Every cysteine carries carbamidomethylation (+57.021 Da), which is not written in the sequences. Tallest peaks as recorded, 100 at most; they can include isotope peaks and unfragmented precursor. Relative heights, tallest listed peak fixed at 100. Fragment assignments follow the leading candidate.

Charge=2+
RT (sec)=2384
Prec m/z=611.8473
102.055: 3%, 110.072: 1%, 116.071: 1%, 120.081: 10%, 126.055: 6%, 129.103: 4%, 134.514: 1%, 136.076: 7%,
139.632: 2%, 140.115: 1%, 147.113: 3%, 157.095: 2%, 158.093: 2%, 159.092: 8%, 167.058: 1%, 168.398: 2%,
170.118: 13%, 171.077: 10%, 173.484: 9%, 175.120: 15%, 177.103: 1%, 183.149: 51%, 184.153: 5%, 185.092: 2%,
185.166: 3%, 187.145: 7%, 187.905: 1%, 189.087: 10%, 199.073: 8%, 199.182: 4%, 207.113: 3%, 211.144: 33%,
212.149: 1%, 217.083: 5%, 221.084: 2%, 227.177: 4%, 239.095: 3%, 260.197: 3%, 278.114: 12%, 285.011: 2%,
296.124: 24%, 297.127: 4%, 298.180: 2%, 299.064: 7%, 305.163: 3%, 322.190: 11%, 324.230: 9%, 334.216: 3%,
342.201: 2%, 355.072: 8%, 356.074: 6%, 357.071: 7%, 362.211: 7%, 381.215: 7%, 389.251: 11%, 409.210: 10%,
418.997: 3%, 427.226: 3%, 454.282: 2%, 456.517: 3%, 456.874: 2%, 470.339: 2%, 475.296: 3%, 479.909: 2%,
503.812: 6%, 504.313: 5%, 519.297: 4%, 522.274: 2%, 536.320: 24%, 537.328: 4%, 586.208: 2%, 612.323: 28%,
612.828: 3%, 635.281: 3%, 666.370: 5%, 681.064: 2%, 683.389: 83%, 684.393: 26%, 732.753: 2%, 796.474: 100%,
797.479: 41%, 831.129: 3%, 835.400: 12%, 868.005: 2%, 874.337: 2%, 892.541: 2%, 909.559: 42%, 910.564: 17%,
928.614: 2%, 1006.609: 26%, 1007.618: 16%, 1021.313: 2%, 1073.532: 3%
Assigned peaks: a1 at 102.06 | imm F at 120.08 | y1-NH3 at 158.09 | y1 at 175.12 | internal PL-CO at 183.15 | internal PL-CO iso1 at 184.15 | internal SP at 185.09 | a2 at 189.09 | b2-H2O at 199.07 | internal LL-CO at 199.18 | internal PL at 211.14 | internal PL iso1 at 212.15 | b2 at 217.08 | internal LL at 227.18 | b3-H2O at 296.12 | b3-H2O iso1 at 297.13 | internal SPL at 298.18 | y2-NH3 at 305.16 | y2 at 322.19 | internal PLL at 324.23 | internal FK[hydroxyisobutyryl]-CO at 334.22 | y4++ at 342.20 | internal FK[hydroxyisobutyryl] at 362.21 | b4-H2O at 409.21 | b4 at 427.23 | internal LFK[hydroxyisobutyryl] at 475.30 | y7++ at 503.81 | y7++ iso1 at 504.31 | y3-NH3 at 519.30 | y3 at 536.32 | y3 iso1 at 537.33 | y4-NH3 at 666.37 | y4 at 683.39 | y4 iso1 at 684.39 | y5 at 796.47 | y5 iso1 at 797.48 | y6-NH3 at 892.54 | y6 at 909.56 | y6 iso1 at 910.56 | y7 at 1006.61 | y7 iso1 at 1007.62
Peptide call: ESPLLFK[hydroxyisobutyryl]FR
ID confidence: strong, 90%
Monoisotopic mass: 1221.6758 Da; Precursor error: +3.5 ppm; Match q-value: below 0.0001; From protein: Moesin (Msn, P26041); Location: 73-81; Measured neutral mass: 1221.680 Da

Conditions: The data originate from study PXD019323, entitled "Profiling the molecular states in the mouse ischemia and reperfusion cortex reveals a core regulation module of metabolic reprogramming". organism=Mus musculus. Digestion was done with trypsin. Note that the data were acquired on Q Exactive Plus with HCD fragmentation.